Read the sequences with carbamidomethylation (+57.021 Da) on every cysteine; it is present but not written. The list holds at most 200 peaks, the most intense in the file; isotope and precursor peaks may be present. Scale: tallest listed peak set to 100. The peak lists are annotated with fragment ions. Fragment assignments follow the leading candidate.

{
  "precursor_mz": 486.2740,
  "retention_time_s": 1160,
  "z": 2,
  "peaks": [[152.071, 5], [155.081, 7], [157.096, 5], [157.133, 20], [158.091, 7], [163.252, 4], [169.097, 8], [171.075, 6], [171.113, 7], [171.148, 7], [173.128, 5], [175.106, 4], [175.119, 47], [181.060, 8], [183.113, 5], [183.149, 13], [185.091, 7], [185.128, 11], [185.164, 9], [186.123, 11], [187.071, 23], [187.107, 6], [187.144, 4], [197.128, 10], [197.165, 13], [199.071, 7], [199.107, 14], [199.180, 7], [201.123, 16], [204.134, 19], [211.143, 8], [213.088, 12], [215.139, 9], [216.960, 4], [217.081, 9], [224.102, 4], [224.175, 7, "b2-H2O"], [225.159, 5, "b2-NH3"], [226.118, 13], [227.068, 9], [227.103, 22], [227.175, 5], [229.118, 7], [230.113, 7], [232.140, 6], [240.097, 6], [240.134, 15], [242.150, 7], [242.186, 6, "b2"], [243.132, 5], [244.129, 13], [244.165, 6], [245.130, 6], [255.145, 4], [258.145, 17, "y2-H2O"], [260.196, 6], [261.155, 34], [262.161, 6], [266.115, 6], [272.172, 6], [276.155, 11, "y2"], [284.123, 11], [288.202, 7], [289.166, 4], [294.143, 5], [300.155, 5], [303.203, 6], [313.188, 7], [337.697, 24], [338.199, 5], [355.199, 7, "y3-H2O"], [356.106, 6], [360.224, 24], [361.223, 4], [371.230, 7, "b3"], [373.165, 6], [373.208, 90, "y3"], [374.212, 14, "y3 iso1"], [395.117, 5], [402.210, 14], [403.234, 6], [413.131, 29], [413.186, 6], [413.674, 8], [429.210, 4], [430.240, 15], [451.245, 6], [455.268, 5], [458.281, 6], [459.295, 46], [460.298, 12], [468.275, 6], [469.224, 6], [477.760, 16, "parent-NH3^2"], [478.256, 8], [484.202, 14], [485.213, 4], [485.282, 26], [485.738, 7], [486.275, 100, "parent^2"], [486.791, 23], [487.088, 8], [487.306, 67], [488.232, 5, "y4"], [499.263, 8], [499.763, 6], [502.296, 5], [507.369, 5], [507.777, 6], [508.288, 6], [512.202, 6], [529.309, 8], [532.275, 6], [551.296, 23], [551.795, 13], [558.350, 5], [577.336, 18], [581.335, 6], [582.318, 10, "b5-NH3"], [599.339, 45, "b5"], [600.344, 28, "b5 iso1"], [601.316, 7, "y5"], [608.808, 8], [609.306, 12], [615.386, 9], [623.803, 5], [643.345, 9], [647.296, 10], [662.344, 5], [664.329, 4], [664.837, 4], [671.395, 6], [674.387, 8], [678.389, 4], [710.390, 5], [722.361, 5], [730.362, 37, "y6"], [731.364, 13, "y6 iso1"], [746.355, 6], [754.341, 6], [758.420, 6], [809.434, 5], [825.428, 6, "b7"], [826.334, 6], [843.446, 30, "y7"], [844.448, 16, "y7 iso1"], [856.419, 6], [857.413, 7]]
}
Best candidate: KLELDPEK, almost certain
PTMs: none
Molecular formula: C43H74N10O15
Precursor mass error: -0.1 ppm
Intensity explained: 28%
Neutral mass: 970.533 Da
Order not fixed by the main ion series: none

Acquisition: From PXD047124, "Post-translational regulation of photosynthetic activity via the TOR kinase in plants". The material is from Nicotiana benthamiana. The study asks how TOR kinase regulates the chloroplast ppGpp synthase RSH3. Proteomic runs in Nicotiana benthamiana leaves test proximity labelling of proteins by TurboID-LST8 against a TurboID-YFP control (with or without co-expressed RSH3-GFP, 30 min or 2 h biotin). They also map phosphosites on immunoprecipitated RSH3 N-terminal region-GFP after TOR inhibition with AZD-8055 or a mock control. Conditions of this sample: material: leaf; treatment: biotin labelling; time: 30 min; extract: streptavidin enrichment of biotinylated proteins. Enzymatic digestion was performed using trypsin. The instrument was Q Exactive, and the fragmentation method was HCD.